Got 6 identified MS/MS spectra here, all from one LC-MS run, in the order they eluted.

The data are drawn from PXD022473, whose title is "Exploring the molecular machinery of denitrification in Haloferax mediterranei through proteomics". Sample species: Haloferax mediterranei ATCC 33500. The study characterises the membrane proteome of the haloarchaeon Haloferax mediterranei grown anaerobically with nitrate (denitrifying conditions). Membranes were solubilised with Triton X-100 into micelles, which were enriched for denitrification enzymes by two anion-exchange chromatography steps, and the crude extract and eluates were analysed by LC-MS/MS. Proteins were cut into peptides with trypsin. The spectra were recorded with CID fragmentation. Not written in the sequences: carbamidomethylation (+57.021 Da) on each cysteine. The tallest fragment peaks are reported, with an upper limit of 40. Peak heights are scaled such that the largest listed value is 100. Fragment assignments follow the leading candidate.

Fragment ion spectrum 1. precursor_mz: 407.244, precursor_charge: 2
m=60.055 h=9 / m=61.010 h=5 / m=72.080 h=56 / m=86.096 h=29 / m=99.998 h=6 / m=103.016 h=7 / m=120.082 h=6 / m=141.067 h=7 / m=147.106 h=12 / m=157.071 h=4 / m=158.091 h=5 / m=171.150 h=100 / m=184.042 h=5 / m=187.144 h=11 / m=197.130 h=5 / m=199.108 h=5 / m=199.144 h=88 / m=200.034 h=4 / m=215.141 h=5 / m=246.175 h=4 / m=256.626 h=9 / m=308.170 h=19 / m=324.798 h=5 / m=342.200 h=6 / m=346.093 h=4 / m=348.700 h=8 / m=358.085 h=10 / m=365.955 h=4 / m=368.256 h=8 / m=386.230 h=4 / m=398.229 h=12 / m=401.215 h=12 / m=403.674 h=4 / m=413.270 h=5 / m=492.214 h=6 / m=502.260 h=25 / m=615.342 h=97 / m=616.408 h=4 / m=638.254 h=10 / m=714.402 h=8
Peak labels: 401.215 [y3 +PER]; 502.260 [y4 +T]; 615.342 [y5 +L]; 308.170 [y5^2]; 714.402 [y6 +V]; 199.144 [b2 +VV]; 413.270 [b4 +LT]; 158.091 [y1-17]; 348.700 [y6-18^2]; 171.150 [a2]; 199.108 [internal-TP]; 72.080 [immonium V]; 86.096 [immonium L/I]
Best hit: VVLTPER (0.95)
Formula: C36H64N10O11; Backbone bonds with an ion: 4 of 6; Organism: Haloferax mediterranei; Measured neutral mass: 812.473 Da

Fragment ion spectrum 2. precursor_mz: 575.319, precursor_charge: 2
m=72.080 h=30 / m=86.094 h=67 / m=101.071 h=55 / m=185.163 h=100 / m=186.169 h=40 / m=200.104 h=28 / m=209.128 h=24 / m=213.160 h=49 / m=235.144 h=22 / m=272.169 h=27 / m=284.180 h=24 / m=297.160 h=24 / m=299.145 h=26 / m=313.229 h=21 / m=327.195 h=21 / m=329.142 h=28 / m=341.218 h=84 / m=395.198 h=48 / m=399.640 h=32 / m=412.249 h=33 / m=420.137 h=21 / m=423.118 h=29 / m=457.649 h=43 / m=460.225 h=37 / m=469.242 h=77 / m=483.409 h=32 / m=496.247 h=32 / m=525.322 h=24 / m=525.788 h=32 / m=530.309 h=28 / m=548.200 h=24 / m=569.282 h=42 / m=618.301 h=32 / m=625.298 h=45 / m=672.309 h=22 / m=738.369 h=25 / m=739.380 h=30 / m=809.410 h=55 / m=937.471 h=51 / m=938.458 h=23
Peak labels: 395.198 [y3 +YGR]; 496.247 [y4 +T]; 625.298 [y5 +E]; 738.369 [y6 +L]; 809.410 [y7 +A]; 937.471 [y8 +Q]; 469.242 [y8^2]; 525.788 [y9^2 +L]; 213.160 [b2 +VL]; 341.218 [b3 +Q]; 412.249 [b4 +A]; 185.163 [a2]; 313.229 [a3]; 200.104 [internal-QA]; 72.080 [immonium V]; 86.094 [immonium L/I]; 101.071 [immonium Q]
Best hit: VLQALETYGR (0.90)
Formula: C51H84N14O16; Backbone bonds with an ion: 7 of 9; Organism: Haloferax mediterranei; Measured neutral mass: 1148.623 Da

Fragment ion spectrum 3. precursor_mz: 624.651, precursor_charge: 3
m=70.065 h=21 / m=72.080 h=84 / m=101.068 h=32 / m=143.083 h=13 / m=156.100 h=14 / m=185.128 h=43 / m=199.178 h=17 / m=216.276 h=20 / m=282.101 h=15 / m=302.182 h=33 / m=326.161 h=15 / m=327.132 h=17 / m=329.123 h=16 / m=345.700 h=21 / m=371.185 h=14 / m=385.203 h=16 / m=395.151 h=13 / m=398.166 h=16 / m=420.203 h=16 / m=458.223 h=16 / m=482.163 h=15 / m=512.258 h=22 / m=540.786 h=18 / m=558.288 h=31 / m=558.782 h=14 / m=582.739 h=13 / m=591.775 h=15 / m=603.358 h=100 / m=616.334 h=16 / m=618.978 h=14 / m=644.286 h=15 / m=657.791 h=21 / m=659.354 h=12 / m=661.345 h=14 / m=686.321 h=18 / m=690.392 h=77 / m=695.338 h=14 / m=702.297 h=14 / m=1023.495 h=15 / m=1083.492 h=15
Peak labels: 603.358 [y5]; 302.182 [y5^2]; 690.392 [y6 +S]; 345.700 [y6^2]; 558.288 [y10^2]; 185.128 [b2 +LA]; 385.203 [b4 +AE]; 1083.492 [b11]; 686.321 [y13-17^2]; 618.978 [precursor-17^3]; 398.166 [internal-APDN]; 70.065 [immonium P]; 72.080 [immonium V]
Best hit: LAAEVSDAPDNVSPAFIR (0.90)
Formula: C82H130N22O28; Backbone bonds with an ion: 6 of 17; Organism: Haloferax mediterranei; Measured neutral mass: 1870.931 Da

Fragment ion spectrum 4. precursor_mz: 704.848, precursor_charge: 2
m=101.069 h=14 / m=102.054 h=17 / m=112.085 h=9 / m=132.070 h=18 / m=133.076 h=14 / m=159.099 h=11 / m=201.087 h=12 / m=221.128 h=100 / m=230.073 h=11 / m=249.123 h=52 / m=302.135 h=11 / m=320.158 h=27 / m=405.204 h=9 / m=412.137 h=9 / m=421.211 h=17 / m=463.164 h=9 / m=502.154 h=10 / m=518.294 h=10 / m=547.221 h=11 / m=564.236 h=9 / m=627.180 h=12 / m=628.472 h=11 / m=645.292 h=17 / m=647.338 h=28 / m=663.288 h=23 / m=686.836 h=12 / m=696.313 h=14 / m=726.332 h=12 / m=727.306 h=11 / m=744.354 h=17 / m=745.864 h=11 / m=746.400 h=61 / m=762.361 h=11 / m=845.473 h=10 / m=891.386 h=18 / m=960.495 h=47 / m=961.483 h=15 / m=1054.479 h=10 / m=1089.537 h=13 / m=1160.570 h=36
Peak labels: 405.204 [y3 +ETR]; 518.294 [y4 +L]; 647.338 [y5 +E]; 746.400 [y6 +V]; 845.473 [y7 +V]; 960.495 [y8 +D]; 1089.537 [y9 +E]; 1160.570 [y10 +A]; 249.123 [b2 +TF]; 320.158 [b3 +A]; 564.236 [b5 +ED]; 663.288 [b6 +V]; 762.361 [b7 +V]; 645.292 [b6-18]; 744.354 [b7-18]; 221.128 [a2]; 201.087 [internal-AE]; 102.054 [immonium E]; 112.085 [immonium R-17]
Best hit: TFAEDVVELETR (0.99)
Formula: C61H97N15O23; Backbone bonds with an ion: 8 of 11; Organism: Haloferax mediterranei; Measured neutral mass: 1407.681 Da

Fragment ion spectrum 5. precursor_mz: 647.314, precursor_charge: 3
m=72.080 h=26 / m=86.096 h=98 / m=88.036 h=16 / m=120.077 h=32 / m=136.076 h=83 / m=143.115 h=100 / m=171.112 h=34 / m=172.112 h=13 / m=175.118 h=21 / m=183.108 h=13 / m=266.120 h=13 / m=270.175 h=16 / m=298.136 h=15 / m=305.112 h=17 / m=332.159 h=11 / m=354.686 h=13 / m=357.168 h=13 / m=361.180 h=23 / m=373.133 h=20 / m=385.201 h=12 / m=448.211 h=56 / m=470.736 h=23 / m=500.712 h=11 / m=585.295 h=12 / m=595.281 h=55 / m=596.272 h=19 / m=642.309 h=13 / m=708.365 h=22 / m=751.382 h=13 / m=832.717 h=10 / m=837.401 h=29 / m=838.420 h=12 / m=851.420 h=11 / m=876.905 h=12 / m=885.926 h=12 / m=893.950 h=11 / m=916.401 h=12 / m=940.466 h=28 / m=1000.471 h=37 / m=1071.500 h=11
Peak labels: 175.118 [y1 +R]; 361.180 [y3 +GE]; 448.211 [y4 +S]; 595.281 [y5 +F]; 708.365 [y6 +I]; 354.686 [y6^2]; 837.401 [y7 +E]; 1000.471 [y8 +Y]; 1071.500 [y9 +A]; 171.112 [b2 +AV]; 270.175 [b3 +V]; 385.201 [b4 +D]; 642.309 [b7 +AGE]; 940.466 [b10 +INA]; 876.905 [y16-17^2]; 851.420 [b9-18]; 143.115 [a2]; 373.133 [internal-DAGE]; 72.080 [immonium V]; 86.096 [immonium L/I]; 136.076 [immonium Y]
Best hit: AVVDAGEINAYEIFSGER (0.99)
Formula: C85H130N22O30; Backbone bonds with an ion: 12 of 17; Organism: Haloferax mediterranei; Measured neutral mass: 1938.920 Da

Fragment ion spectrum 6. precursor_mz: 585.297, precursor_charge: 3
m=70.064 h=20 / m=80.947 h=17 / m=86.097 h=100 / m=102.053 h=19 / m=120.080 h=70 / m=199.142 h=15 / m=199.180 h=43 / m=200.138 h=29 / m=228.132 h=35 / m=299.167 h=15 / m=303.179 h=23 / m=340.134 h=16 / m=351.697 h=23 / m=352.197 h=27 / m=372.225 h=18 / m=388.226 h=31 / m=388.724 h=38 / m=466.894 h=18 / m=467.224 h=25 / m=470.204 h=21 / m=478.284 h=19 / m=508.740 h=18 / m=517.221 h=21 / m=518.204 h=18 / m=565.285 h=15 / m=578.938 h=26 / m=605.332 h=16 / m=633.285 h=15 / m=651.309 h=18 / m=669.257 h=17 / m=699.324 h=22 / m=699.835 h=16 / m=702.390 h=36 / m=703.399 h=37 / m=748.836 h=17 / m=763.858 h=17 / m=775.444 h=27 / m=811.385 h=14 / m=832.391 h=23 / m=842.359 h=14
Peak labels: 478.284 [y4]; 775.444 [y7 +PLS]; 388.226 [y7^2]; 228.132 [b2 +NL]; 299.167 [b3 +A]; 832.391 [b8]; 352.197 [b4-18]; 200.138 [a2]; 70.064 [immonium P]; 86.097 [immonium L/I]; 120.080 [immonium F]
Best hit: NLAAGEFEFPLSFVGR (0.90)
Formula: C82H120N20O23; Backbone bonds with an ion: 5 of 15; Organism: Haloferax mediterranei; Measured neutral mass: 1752.869 Da